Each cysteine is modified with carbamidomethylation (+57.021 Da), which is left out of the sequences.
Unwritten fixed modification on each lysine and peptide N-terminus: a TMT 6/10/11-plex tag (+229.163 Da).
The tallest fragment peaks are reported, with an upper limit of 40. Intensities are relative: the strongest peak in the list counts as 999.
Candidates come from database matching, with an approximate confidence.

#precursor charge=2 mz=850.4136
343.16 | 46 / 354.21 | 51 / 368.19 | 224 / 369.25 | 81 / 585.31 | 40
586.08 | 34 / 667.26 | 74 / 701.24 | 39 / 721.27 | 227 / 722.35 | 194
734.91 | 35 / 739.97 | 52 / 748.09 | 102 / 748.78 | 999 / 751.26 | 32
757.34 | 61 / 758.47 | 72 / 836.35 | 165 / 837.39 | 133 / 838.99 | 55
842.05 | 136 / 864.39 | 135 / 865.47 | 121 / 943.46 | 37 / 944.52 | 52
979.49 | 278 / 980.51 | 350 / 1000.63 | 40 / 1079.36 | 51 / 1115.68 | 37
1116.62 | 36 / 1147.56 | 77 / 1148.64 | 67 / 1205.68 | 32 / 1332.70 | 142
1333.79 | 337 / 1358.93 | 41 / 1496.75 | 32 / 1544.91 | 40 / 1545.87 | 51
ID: AFTDSIDPAGQYW
Estimated confidence: leaning
Fragment matches: 368.19 y2, 369.25 y2 iso1, 721.27 y6, 751.26 b5, 836.35 y7, 864.39 b6, 979.49 b7, 1147.56 b9, 1148.64 b9 iso1, 1332.70 b11

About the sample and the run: The analysed material came from Paratrimastix pyriformis. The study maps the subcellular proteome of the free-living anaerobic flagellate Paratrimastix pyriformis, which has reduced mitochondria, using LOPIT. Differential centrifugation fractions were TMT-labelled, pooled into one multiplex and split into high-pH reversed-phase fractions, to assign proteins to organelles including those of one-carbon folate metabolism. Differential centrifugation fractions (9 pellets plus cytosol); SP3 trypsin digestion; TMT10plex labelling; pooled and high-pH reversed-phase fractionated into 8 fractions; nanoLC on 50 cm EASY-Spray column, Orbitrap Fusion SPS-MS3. Digestion enzyme: trypsin. Mass spectrometer: Orbitrap Fusion. Fragmentation method: CID. Fragment tolerance: 0.5 m/z.